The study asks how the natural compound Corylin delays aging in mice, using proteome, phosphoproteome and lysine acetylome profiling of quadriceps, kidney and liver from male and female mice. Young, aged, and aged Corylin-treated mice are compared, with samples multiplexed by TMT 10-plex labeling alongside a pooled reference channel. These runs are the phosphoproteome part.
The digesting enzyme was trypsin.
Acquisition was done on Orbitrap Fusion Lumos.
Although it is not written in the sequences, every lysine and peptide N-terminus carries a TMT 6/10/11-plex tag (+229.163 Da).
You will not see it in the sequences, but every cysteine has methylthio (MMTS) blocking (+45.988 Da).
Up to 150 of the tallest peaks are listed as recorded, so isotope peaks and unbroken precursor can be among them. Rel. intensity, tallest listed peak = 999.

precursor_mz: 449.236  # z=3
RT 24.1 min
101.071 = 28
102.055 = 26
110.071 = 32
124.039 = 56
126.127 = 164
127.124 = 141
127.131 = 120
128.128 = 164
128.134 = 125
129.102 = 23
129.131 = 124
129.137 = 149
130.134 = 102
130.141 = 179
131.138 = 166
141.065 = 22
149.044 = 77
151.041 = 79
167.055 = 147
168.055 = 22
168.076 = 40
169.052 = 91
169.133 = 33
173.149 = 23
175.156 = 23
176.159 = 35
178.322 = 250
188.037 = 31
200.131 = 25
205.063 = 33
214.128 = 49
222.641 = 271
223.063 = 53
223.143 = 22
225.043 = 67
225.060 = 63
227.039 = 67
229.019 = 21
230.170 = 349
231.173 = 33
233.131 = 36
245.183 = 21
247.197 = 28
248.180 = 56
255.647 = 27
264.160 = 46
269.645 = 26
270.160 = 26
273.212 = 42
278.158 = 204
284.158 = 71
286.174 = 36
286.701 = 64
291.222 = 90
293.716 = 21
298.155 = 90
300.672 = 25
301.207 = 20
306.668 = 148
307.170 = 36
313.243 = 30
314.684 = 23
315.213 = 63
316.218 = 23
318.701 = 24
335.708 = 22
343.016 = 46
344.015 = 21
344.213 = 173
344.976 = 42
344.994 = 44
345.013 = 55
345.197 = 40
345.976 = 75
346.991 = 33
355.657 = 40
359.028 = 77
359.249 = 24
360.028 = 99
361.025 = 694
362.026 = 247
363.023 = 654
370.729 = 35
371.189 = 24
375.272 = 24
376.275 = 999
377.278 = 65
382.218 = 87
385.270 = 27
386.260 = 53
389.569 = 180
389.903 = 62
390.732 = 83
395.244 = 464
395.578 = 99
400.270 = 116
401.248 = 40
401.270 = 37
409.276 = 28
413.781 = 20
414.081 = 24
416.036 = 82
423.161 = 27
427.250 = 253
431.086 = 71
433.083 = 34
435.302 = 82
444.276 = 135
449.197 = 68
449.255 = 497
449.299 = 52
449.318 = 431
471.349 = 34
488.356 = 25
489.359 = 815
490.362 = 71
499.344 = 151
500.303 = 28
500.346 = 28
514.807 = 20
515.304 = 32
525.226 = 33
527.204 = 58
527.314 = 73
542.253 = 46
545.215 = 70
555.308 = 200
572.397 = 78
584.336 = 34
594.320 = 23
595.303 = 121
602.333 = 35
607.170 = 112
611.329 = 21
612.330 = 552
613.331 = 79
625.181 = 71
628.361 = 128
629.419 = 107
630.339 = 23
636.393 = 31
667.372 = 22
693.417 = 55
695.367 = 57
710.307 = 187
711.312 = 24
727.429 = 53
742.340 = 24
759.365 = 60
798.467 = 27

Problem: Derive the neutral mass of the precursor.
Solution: 1344.686 Da, the result of (m/z minus 1.00728) times 3.

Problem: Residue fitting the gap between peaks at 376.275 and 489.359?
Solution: The spacing comes out at 113.084. That corresponds to leucine or isoleucine (L/I), residue mass 113.084.

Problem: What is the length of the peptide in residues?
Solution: 7 residues.

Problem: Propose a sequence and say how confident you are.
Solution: NT[+79.9663]QGM[+15.9949]LK
Confidence: 99%
Alternative assignments: nothing close

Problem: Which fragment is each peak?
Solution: 376.275: y1; 489.359: y2; 245.183: y2++; 636.393: y3; 318.701: y3++; 693.417: y4; 344.213: b1; 525.226: b2; 710.307: b4; 359.249: y1-NH3; 471.349: y2-H2O; 572.397: y3-CH4SO; 286.701: y3-CH4SO++; 629.419: y4-CH4SO; 427.250: b2-H3PO4; 555.308: b3-H3PO4; 612.330: b4-H3PO4; 759.365: b5-H3PO4; 101.071: imm Q; 230.170: whole tag; 126.127: tag reporter; 127.124: tag reporter; 127.131: tag reporter; 128.128: tag reporter; 128.134: tag reporter; 129.131: tag reporter; 129.137: tag reporter; 130.134: tag reporter; 130.141: tag reporter; 131.138: tag reporter; 231.173: whole tag isotope; 377.278: y1 isotope; 490.362: y2 isotope; 613.331: b4-H3PO4 isotope; 711.312: b4 isotope

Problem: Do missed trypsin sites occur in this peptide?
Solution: None.

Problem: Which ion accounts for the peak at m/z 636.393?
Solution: The identity of the m/z 636.393 peak is y3: the last 3 residues (MLK), charge 1+.

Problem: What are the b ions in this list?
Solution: b1, b2 and b4.